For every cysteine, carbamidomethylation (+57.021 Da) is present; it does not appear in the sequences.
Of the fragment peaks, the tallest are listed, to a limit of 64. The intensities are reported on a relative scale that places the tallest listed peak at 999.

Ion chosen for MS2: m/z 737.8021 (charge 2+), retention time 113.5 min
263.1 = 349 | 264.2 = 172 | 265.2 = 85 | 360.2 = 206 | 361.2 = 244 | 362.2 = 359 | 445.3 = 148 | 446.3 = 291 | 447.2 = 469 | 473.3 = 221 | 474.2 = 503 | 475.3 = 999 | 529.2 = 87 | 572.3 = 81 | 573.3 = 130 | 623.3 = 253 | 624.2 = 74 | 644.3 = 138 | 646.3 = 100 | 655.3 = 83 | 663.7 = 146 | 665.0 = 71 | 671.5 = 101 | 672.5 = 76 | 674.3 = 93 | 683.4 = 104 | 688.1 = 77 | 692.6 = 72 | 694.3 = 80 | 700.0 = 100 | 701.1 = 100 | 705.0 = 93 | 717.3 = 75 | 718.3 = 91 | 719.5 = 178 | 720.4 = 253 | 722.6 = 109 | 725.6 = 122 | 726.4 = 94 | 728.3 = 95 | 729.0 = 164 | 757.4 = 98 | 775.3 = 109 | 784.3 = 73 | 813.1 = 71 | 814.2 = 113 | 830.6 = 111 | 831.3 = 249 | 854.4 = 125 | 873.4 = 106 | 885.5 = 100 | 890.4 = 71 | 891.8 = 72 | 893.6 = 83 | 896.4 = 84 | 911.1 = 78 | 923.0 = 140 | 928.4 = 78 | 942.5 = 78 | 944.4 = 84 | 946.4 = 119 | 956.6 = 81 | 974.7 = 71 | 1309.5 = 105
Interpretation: DTNSDGQLDFSEF, 90%
Modifications: none | Precursor error: +0.0 ppm | Bond coverage: 6 of 12 | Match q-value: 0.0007 | Taxon: Homo sapiens | Order taken from the database: D1-D5, F10-E12
Identified fragments:
  529.2 y4
  572.3 b6-H2O
  573.3 b6-NH3
  644.3 y5
  718.3 b7
  729.0 precursor-H2O++
  757.4 y6
  813.1 b8-H2O
  814.2 b8-NH3
  831.3 b8
  885.5 y7
  928.4 b9-H2O
  942.5 y8
  946.4 b9
  1309.5 b12

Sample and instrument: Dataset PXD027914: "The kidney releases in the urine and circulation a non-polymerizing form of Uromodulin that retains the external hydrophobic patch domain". Taxon: Homo sapiens. Recorded for this sample: method: Orbitrap Fusion Lumos, chymotrypsin digest, CID. Digestion of the proteins employed chymotrypsin. The data were collected using CID fragmentation. Low-resolution MS/MS; allow 0.5 m/z on fragment masses.